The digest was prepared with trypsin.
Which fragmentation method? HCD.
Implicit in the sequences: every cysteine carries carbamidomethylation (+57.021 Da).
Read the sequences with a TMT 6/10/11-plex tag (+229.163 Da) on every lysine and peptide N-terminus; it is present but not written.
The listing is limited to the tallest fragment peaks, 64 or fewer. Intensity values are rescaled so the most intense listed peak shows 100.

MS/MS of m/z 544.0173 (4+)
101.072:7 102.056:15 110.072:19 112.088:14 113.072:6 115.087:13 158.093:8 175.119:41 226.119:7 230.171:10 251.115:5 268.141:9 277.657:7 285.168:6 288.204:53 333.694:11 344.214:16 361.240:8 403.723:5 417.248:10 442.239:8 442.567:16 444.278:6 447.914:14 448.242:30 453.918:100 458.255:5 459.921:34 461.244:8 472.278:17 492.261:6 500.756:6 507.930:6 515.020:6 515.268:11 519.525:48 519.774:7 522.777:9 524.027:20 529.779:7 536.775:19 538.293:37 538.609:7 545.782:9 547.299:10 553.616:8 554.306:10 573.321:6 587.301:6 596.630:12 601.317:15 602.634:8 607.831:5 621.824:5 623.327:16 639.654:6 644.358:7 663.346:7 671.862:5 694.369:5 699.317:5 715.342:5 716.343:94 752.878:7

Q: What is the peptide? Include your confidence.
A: NQEDQRPQRAS(ph)HEIR
Probability correct: 99%
Other candidates: none close

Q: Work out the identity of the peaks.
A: 101.07 = imm(Q); 102.06 = imm(E); 110.07 = imm(H); 112.09 = imm(R-NH3); 158.09 = y1-NH3+; 175.12 = y1+; 226.12 = PQ internal; 230.17 = tag ion; 277.66 = y4++; 285.17 = QR internal; 288.20 = y2+; 344.21 = b1+; 417.25 = y3+; 444.28 = a2+; 461.24 = b9+++; 472.28 = b2+; 500.76 = b6++; 519.53 = precursor-H3PO4++++; 519.77 = precursor-H3PO4++++ M+1; 538.29 = y9-H3PO4++; 554.31 = y4+; 573.32 = a3+; 601.32 = b3+; 623.33 = y5-H3PO4+; 694.37 = y6-H3PO4+; 699.32 = b4-NH3+; 716.34 = b4+

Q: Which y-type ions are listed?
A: y1, y2, y3 and y4.

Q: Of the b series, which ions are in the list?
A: b1, b2, b3, b4, b6 and b9.